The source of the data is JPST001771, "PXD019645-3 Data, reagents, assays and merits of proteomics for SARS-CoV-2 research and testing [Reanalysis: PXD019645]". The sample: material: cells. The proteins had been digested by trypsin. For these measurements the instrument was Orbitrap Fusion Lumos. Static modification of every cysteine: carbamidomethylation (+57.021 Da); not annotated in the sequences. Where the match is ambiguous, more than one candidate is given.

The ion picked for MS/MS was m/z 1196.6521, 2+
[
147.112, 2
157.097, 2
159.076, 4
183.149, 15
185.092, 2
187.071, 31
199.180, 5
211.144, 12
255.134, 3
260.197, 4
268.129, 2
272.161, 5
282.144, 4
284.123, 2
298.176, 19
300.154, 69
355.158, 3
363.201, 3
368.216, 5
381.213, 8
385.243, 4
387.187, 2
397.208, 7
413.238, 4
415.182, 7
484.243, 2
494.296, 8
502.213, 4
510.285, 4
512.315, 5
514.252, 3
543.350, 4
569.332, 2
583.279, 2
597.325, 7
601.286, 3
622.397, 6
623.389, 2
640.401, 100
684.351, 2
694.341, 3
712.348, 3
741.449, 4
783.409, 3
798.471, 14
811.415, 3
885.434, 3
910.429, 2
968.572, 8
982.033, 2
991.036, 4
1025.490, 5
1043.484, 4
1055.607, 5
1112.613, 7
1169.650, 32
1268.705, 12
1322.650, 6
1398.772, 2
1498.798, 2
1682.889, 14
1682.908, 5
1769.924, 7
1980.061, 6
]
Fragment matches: y(1) = 147.112 | y(2) = 260.197 | y(5) = 543.350 | y(6) = 640.401 | y(7) = 741.449 | y(8) = 798.471 | y(10) = 968.572 | y(11) = 1055.607 | y(13) = 1169.650 | y(16) = 1498.798 | y(18) = 1682.889 | y(19) = 1769.924 | y(21) = 1980.061 | b(2) = 187.071 | b(3) = 300.154 | b(4) = 413.238 | y(6)-H2O = 622.397 | b(3)-H2O = 282.144 | a(2) = 159.076 | a(3) = 272.161 | a(4) = 385.243 | int. VG = 157.097 | int. IP-CO = 183.149 | int. SP = 185.092 | int. IP = 211.144 | int. PIS = 298.176 | int. PPSV = 381.213 | int. TEVG = 387.187 | int. PSTE = 415.182 | int. PPSVL = 494.296 | int. PSTEV = 514.252
Matches: {"GELIPISPSTEVGGSGIGTPPSVLK": "99%"}
Modifications: none
Molecular formula: C106H178N26O36
Precursor error: -0.0 ppm
Matched intensity: 76%
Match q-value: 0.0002
Precursor neutral mass: 2391.290 Da